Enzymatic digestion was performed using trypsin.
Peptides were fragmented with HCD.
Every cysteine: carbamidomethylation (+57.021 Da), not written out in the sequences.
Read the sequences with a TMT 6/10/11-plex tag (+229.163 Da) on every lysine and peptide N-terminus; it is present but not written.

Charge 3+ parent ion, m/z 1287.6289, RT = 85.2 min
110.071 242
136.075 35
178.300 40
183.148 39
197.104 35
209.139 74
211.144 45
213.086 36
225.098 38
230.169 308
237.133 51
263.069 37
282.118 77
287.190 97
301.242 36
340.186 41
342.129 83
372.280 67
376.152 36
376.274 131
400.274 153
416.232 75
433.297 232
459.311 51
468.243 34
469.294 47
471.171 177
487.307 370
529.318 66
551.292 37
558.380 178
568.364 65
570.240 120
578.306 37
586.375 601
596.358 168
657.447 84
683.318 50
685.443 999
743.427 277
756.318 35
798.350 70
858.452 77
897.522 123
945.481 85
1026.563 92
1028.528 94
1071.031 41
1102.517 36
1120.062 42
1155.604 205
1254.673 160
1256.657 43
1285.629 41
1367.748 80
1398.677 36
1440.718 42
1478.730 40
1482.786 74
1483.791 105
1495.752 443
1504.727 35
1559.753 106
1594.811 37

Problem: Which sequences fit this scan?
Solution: GLSVVPDEEVIDM(ox)YEGSHVPLEQM(ox)SDFYGK
How sure: 0.99

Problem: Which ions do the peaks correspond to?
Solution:
y1 +K: 376.274
y2 +G: 433.297
y3 +Y: 596.358
y4 +F: 743.427
y5 +D: 858.452
y6 +S: 945.481
y11: 1559.753
b1 +G: 287.190
b2 +L: 400.274
b3 +S: 487.307
b4 +V: 586.375
b5 +V: 685.443
b7 +PD: 897.522
b8 +E: 1026.563
b9 +E: 1155.604
b10 +V: 1254.673
b11 +I: 1367.748
b12 +D: 1482.786
y7-CH4SO: 1028.528
y9-CH4SO: 1285.629
y11-CH4SO: 1495.752
b3-H2O: 469.294
b4-H2O: 568.364
a2: 372.280
a3: 459.311
a4: 558.380
a5: 657.447
PL-CO internal: 183.148
SH-CO internal: 197.104
HV-CO internal: 209.139
PL internal: 211.144
PD internal: 213.086
SH internal: 225.098
HV internal: 237.133
DM(ox) internal: 263.069
GSH internal: 282.118
PLE internal: 340.186
PDE internal: 342.129
IDM(ox) internal: 376.152
PLEQ internal: 468.243
PDEE internal: 471.171
PDEEV internal: 570.240
PDEEVI internal: 683.318
imm(H): 110.071
imm(Y): 136.075
tag ion: 230.169
b12 isotope: 1483.791

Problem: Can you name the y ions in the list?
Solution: y1, y2, y3, y4, y5, y6 and y11.

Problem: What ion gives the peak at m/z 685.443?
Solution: The peak at m/z 685.443 belongs to b5, i.e. the first 5 residues (GLSVV), charge 1+.